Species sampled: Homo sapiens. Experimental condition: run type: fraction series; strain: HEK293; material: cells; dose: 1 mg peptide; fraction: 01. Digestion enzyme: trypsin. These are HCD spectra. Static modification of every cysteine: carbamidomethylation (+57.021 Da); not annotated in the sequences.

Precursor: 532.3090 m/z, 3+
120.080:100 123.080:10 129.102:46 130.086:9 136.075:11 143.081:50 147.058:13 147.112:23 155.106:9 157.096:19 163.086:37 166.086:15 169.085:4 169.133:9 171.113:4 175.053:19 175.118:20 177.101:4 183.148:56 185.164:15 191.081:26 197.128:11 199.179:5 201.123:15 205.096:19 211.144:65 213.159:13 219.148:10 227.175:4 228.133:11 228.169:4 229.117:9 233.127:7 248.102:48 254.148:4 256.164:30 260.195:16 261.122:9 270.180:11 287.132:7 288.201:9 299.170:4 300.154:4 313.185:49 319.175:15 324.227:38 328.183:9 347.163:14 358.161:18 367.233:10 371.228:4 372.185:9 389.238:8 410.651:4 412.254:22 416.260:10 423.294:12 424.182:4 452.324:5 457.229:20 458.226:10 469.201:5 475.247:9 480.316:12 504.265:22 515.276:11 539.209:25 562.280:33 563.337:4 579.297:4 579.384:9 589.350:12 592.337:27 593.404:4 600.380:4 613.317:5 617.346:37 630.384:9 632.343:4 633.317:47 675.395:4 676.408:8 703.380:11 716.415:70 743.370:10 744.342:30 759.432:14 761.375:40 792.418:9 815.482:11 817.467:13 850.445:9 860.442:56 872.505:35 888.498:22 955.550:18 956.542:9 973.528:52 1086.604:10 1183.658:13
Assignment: (carb)-VLGVPIIVQASQAEK, probability 0.99
Formula: C71H123N19O22
Theoretical neutral mass: 1593.9090 Da
Precursor mass error: -2.4 ppm
Precursor neutral mass: 1593.905 Da
Residues whose order the peaks leave open: Q12-E14
Ion assignments: 147.11 (y1 +K); 475.25 (y4 +QAE); 562.28 (y5 +S); 633.32 (y6 +A); 761.38 (y7 +Q); 860.44 (y8 +V); 973.53 (y9 +I); 1086.60 (y10 +I); 1183.66 (y11 +P); 592.34 (y11(2+)); 143.08 (b1 +(carb)-V); 256.16 (b2 +L); 313.19 (b3 +G); 412.25 (b4 +V); 129.10 (y1-H2O); 130.09 (y1-NH3); 458.23 (y4-NH3); 743.37 (y7-H2O); 744.34 (y7-NH3); 372.19 (y7-H2O(2+)); 228.17 (a2); 254.15 (internal-GVP); 270.18 (internal-LGV); 287.13 (internal-QAS); 299.17 (internal-VQA); 324.23 (internal-PII); 367.23 (internal-LGVP); 423.29 (internal-VPII)